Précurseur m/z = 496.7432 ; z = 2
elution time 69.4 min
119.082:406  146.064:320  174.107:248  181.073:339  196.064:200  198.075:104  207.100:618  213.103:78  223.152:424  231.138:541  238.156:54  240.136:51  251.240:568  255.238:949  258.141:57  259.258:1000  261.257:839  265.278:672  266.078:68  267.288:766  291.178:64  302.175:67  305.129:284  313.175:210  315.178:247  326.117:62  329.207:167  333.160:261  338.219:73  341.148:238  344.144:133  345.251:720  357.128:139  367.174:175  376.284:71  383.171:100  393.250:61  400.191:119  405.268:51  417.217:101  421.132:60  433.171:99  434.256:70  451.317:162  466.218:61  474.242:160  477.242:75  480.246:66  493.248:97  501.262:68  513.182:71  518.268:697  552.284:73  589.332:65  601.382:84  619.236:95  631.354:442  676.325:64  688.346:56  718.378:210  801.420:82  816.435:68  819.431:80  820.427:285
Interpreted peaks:
146.064	a1
400.191	y3-17
417.217	y3
518.268	y4
631.354	y5
718.378	y6
801.420	y7-18
819.431	y7
Rank 1: (+42.01)-MTSLTQNR
ID confidence: 90%
Chemical formula: C39H69N13O15S
Theoretical neutral mass: 991.4757 Da
Error: -3.9 ppm
Explained intensity: 14%
Bond coverage: 5 of 7
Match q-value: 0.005
Protein: Glucose-6-phosphate isomerase (GPI, P50309)
Location: 1-8
Measured neutral mass: 991.472 Da
Order not fixed by the main ion series: Q6-R8

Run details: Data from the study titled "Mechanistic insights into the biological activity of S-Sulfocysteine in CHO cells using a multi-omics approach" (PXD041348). Sample origin: Cricetulus griseus. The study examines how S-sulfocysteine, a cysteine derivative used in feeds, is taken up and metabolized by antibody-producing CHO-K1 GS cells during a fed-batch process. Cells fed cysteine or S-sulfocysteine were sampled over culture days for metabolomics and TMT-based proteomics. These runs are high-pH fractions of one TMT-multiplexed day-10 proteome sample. Sample details: run type: fraction series; strain: CHO-K1 GS; material: cells; extract: tryptic peptides, high pH reversed-phase fraction; fraction: fraction 1. Digestion: trypsin. Instrument used: timsTOF Pro.